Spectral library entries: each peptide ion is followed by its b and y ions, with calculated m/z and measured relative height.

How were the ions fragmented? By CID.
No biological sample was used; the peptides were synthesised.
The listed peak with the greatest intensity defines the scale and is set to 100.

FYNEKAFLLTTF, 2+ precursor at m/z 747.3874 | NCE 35
267.134	13 <y2>
311.139	4 <b2>
368.182	24 <y3>
425.182	2 <b3>
470.779	2 <y8 2+>
481.266	12 <y4>
507.258	1 <b8 2+>
535.300	2 <y9 2+>
554.225	8 <b4>
563.800	7 <b9 2+>
592.322	4 <y10 2+>
594.350	14 <y5>
614.324	10 <b10 2+>
664.848	11 <b11 2+>
673.853	5 <y11 2+>
682.320	9 <b5>
753.357	3 <b6>
812.455	9 <y7>
900.425	24 <b7>
940.550	5 <y8>
1013.509	39 <b8>
1069.593	4 <y9>
1126.593	100 <b9>
1183.636	10 <y10>
1227.641	36 <b10>

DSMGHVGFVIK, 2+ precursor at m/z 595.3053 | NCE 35
203.066	2 <b2>
260.197	14 <y2>
359.265	9 <y3>
391.128	6 <b4>
400.245	24 <y7 2+>
416.176	11 <b8 2+>
428.756	34 <y8 2+>
465.711	4 <b9 2+>
494.276	63 <y9 2+>
506.334	10 <y4>
528.187	41 <b5>
537.792	100 <y10 2+>
563.355	81 <y5>
627.255	44 <b6>
662.424	62 <y6>
684.277	8 <b7>
799.482	33 <y7>
831.345	18 <b8>
856.504	60 <y8>
930.414	63 <b9>
987.544	9 <y9>
1043.498	54 <b10>

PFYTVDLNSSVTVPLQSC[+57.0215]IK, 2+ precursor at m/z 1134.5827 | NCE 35
408.192	1 <b3>
507.260	3 <y4>
608.308	2 <b5>
635.318	1 <y5>
723.335	3 <b6>
836.419	2 <b7>
845.455	100 <y7>
944.523	7 <y8>
950.462	2 <b8>
1037.494	2 <b9>
1045.571	15 <y9>
1144.639	3 <y10>
1223.594	3 <b11>
1231.672	5 <y11>
1318.703	6 <y12>
1324.642	3 <b12>
1423.710	9 <b13>
1432.746	6 <y13>
1545.830	4 <y14>
1660.857	4 <y15>

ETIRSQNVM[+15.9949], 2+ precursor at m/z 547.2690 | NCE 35
166.053	40 <y1>
231.098	2 <b2>
265.122	24 <y2>
344.182	1 <b3>
379.165	15 <y3>
415.212	2 <b7 2+>
432.224	6 <y7 2+>
464.746	21 <b8 2+>
482.748	10 <y8 2+>
500.283	16 <b4>
507.223	10 <y4>
587.315	4 <b5>
594.255	17 <y5>
715.373	15 <b6>
750.356	12 <y6>
829.416	22 <b7>
863.440	8 <y7>
928.485	100 <b8>

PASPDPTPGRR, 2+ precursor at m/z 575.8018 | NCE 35
175.119	2 <y1>
256.129	10 <b3>
342.201	23 <y6 2+>
353.182	1 <b4>
448.241	4 <y8 2+>
468.209	76 <b5>
485.294	5 <y4>
491.757	3 <y9 2+>
527.275	4 <y10 2+>
666.309	6 <b7>
683.395	100 <y6>
976.485	4 <b10>

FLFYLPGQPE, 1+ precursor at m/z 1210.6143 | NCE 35
527.246	25 <y5>
571.292	1 <b4>
640.330	6 <y6>
684.376	10 <b5>
803.393	2 <y7>
838.450	1 <b7>
950.462	2 <y8>
966.508	100 <b8>
1063.546	2 <y9>

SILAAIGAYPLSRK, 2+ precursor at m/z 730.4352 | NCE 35
314.207	5 <b3>
385.245	6 <b4>
390.246	2 <y3>
446.256	2 <y8 2+>
456.282	15 <b5>
502.798	3 <y9 2+>
503.330	3 <y4>
538.317	7 <y10 2+>
569.366	5 <b6>
573.835	14 <y11 2+>
600.383	46 <y5>
626.387	3 <b7>
630.377	26 <y12 2+>
697.424	5 <b8>
763.446	32 <y6>
834.483	20 <y7>
860.488	4 <b9>
891.505	100 <y8>
1004.589	36 <y9>
1075.626	17 <y10>
1146.663	9 <y11>
1259.747	3 <y12>
1313.758	2 <b13>

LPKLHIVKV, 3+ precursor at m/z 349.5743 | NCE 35
211.144	2 <b2>
229.670	3 <y4 2+>
246.181	3 <y2>
295.195	9 <b5 2+>
418.789	15 <y7 2+>
458.334	9 <y4>
465.318	4 <b8 2+>
467.316	100 <y8 2+>
589.382	3 <b5>
708.477	2 <y6>

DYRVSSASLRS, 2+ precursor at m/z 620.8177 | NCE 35
481.773	2 <y9 2+>
563.304	100 <y10 2+>
568.296	4 <b10 2+>
707.368	2 <y7>
708.331	1 <b6>
806.437	3 <y8>

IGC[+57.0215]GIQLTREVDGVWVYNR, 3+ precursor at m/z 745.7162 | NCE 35
289.162	2 <y2>
331.143	3 <b3>
369.190	5 <y5 2+>
388.165	3 <b4>
418.724	3 <y6 2+>
452.225	23 <y3>
500.274	6 <b9 2+>
501.249	5 <b5>
504.749	2 <y8 2+>
551.294	31 <y4>
554.283	1 <y9 2+>
564.795	15 <b10 2+>
614.329	22 <b11 2+>
618.804	2 <y10 2+>
629.308	8 <b6>
671.843	31 <b12 2+>
696.855	10 <y11 2+>
700.354	25 <b13 2+>
737.373	100 <y5>
749.888	3 <b14 2+>
803.920	14 <y13 2+>
836.441	8 <y6>
843.439	36 <b8>
867.950	32 <y14 2+>
892.462	28 <b16 2+>
893.463	27 <y7>
924.492	8 <y15 2+>
953.003	26 <y16 2+>
973.993	8 <b17 2+>
999.540	3 <b9>
1008.490	36 <y8>
1031.015	5 <b18 2+>
1033.018	15 <y17 2+>
1061.529	17 <y18 2+>
1107.558	2 <y9>
1128.583	4 <b10>
1227.651	2 <b11>
1236.601	3 <y10>
1342.678	1 <b12>
1498.768	5 <b14>